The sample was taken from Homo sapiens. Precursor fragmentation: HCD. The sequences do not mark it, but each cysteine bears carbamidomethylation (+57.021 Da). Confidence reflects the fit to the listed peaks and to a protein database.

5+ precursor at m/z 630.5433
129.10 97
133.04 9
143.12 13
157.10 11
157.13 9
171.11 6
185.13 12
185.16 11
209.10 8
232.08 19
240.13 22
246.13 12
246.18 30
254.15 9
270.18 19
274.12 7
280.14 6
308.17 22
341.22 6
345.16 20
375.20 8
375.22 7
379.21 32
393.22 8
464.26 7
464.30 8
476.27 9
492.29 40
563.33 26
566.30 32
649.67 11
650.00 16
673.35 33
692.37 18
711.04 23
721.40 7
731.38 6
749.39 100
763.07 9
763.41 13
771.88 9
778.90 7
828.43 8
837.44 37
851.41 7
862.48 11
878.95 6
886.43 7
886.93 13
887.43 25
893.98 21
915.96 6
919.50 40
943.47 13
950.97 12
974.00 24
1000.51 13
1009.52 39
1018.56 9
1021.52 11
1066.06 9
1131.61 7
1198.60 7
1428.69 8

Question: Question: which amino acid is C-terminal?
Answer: Valine, V.

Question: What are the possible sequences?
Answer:
- VAHALAEGLGVIACIGEKLDEREAGITEKV, probability 0.99

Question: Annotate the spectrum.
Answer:
m/z 129.10: internal GV-CO
m/z 133.04: imm(C(cam))
m/z 143.12: a2+
m/z 157.10: internal GV
m/z 157.13: internal AL-CO
m/z 171.11: b2+
m/z 185.13: internal AL
m/z 209.10: internal AH
m/z 232.08: internal AC
m/z 246.13: internal CI-CO
m/z 246.18: y2+
m/z 270.18: internal LGV
m/z 274.12: internal CI
m/z 280.14: internal AHA
m/z 308.17: b3+
m/z 341.22: internal GVIA
m/z 345.16: internal IAC
m/z 375.20: b8++
m/z 375.22: y3+
m/z 379.21: b4+
m/z 393.22: internal AHAL
m/z 464.30: a5+
m/z 476.27: y4+
m/z 492.29: b5+
m/z 563.33: b6+
m/z 566.30: y10++
m/z 649.67: y17+++
m/z 650.00: y17+++ isotope
m/z 673.35: y18+++
m/z 692.37: b7+
m/z 711.04: y19+++
m/z 721.40: a8+
m/z 731.38: b8-H2O+
m/z 749.39: b8+
m/z 763.07: y21+++
m/z 763.41: y21+++ isotope
m/z 828.43: y15-H2O++
m/z 837.44: y15++
m/z 862.48: b9+
m/z 893.98: y16++
m/z 919.50: b10+
m/z 974.00: y17++
m/z 1000.51: y18-H2O++
m/z 1009.52: y18++
m/z 1018.56: b11+
m/z 1066.06: y19++
m/z 1131.61: y10+

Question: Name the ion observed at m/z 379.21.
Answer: m/z 379.21 is identified as b4+, representing the first 4 residues (VAHA), charge 1+.

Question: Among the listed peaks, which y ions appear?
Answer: y2, y3, y4, y10, y15, y16, y17, y18, y19 and y21.